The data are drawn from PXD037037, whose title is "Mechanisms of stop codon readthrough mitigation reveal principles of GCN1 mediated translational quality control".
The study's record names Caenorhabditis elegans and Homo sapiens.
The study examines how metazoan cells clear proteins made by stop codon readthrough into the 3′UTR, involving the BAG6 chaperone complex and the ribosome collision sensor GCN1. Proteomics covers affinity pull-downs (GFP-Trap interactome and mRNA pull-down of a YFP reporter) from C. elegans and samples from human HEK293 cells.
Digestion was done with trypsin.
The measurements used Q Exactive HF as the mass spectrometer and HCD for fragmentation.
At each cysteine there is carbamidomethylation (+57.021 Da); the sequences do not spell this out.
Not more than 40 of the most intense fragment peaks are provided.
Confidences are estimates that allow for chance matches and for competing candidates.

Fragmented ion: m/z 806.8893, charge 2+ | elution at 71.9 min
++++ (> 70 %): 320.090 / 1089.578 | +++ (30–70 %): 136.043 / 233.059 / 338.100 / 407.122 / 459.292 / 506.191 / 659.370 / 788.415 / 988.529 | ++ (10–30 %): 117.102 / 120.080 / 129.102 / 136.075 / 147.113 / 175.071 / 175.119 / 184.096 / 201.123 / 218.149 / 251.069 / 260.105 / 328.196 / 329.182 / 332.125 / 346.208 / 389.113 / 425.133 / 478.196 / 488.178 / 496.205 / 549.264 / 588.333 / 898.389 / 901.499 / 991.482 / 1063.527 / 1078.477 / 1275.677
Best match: SSM[Dioxidation]SVTSLEAELQAK
Reliability: 0.90
Molecular formula: C65H113N17O28S
Calculated monoisotopic mass: 1611.7662 Da
Intensity explained: 72%
Bond coverage: 13 of 14
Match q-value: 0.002
From protein: Sideroflexin-1 (SFXN1, Q9H9B4)
Location: 291-305
Taxon: Homo sapiens
Fragment assignments: y1 +K 147.113 | y2 +A 218.149 | y3 +Q 346.208 | y4 +L 459.292 | y5 +E 588.333 | y6 +A 659.370 | y7 +E 788.415 | y8 +L 901.499 | y9 +S 988.529 | y10 +T 1089.578 | y12 +SV 1275.677 | b2 +SS 175.071 | b3 +M[Dioxidation] 338.100 | b4 +S 425.133 | y1-18 129.102 | y2-17 201.123 | y3-18 328.196 | y3-17 329.182 | b3-18 320.090 | b4-18 407.122 | b5-18 506.191 | internal SM[Dioxidation]-18 233.059 | internal SM[Dioxidation] 251.069